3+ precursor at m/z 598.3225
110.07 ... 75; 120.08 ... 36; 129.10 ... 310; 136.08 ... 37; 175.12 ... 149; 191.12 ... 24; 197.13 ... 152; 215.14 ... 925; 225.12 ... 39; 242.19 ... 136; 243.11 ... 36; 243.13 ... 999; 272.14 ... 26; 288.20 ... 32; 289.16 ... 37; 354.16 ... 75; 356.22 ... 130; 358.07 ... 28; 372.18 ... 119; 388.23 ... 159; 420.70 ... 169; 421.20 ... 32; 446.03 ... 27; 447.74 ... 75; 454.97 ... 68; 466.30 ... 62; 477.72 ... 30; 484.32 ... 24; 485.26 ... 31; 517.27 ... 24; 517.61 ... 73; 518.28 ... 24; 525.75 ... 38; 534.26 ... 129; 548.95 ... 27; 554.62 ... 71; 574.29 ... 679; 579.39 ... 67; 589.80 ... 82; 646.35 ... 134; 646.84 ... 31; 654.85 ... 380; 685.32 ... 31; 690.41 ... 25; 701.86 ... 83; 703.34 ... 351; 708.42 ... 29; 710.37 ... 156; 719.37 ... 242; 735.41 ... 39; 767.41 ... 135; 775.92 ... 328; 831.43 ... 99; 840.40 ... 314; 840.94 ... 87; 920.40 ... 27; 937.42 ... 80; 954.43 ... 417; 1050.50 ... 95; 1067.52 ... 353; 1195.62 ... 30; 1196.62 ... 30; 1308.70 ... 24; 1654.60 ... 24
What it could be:
- IEIEIKINHEGEVNR (99%)
PTMs: none; Theoretical neutral mass: 1791.9479 Da; Intensity explained: 82%; Cleavages seen: 13 of 14; Residues the ladder does not order: I1-E2
Peak annotations:
175.12 y_1
289.16 y_2
388.23 y_3
517.27 y_4
574.29 y_5
703.34 y_6
840.40 y_7
420.70 y_7++
954.43 y_8
477.72 y_8++
1067.52 y_9
534.26 y_9++
1195.62 y_10
1308.70 y_11
654.85 y_11++
719.37 y_12++
775.92 y_13++
517.61 y_13+++
243.13 b_2
356.22 b_3
485.26 b_4
272.14 y_2-NH3
685.32 y_6-H2O
937.42 y_8-NH3
1050.50 y_9-NH3
525.75 y_9-NH3++
589.80 y_10-NH3++
646.35 y_11-NH3++
710.37 y_12-H2O++
831.43 y_14-H2O++
225.12 b_2-H2O
215.14 a_2
242.19 int(IK)
354.16 int(EIE-H2O)
372.18 int(EIE)
110.07 immonium H
1196.62 y_10 isotope

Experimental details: Organism(s): Homo sapiens. For digestion, trypsin was used. The peptide ions were fragmented by HCD.